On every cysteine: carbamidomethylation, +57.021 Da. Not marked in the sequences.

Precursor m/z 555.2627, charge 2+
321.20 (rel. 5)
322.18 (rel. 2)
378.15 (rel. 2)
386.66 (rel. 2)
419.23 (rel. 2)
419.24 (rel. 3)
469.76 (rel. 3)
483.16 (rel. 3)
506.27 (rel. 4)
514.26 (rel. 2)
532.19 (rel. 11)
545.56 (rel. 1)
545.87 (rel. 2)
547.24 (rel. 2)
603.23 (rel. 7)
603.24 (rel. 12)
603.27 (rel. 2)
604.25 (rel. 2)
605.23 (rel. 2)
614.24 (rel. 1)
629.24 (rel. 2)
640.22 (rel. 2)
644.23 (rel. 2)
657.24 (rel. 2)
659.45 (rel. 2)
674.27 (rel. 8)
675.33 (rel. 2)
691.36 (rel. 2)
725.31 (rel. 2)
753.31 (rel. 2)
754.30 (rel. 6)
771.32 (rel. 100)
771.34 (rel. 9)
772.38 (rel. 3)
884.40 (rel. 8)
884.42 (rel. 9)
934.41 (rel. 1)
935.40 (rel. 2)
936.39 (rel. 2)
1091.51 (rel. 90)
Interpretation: QPIPAAY[Phospho]NR, probability 0.99
PTMs: phosphorylation on Y7 | Theoretical neutral mass: 1108.5067 Da | Precursor error: +3.8 ppm | Matched intensity: 48% | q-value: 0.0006 | Taxon: Homo sapiens | Observed mass: 1108.511 Da
What each peak is:
321.20 (rel. 5) = unassigned
322.18 (rel. 2) = b3-NH3+
378.15 (rel. 2) = unassigned
386.66 (rel. 2) = unassigned
419.23 (rel. 2) = b4-NH3+
419.24 (rel. 3) = unassigned
469.76 (rel. 3) = unassigned
483.16 (rel. 3) = int PAAY[Phospho]
506.27 (rel. 4) = parent-H3PO4++
514.26 (rel. 2) = unassigned
532.19 (rel. 11) = y3+
545.56 (rel. 1) = unassigned
545.87 (rel. 2) = unassigned
547.24 (rel. 2) = unassigned
603.23 (rel. 7) = y4+
603.24 (rel. 12) = unassigned
603.27 (rel. 2) = unassigned
604.25 (rel. 2) = unassigned
605.23 (rel. 2) = unassigned
614.24 (rel. 1) = unassigned
629.24 (rel. 2) = unassigned
640.22 (rel. 2) = unassigned
644.23 (rel. 2) = unassigned
657.24 (rel. 2) = y5-NH3+
659.45 (rel. 2) = unassigned
674.27 (rel. 8) = y5+
675.33 (rel. 2) = unassigned
691.36 (rel. 2) = unassigned
725.31 (rel. 2) = unassigned
753.31 (rel. 2) = unassigned
754.30 (rel. 6) = y6-NH3+
771.32 (rel. 100) = y6+
771.34 (rel. 9) = unassigned
772.38 (rel. 3) = unassigned
884.40 (rel. 8) = y7+
884.42 (rel. 9) = unassigned
934.41 (rel. 1) = unassigned
935.40 (rel. 2) = b8+
936.39 (rel. 2) = unassigned
1091.51 (rel. 90) = unassigned

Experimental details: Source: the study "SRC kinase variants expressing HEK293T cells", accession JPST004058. The analysed material came from Homo sapiens. The sample: strain: HEK293T; material: cell lysate; extract: TiO2 phosphopeptide enrichment. Protein digestion was performed with trypsin.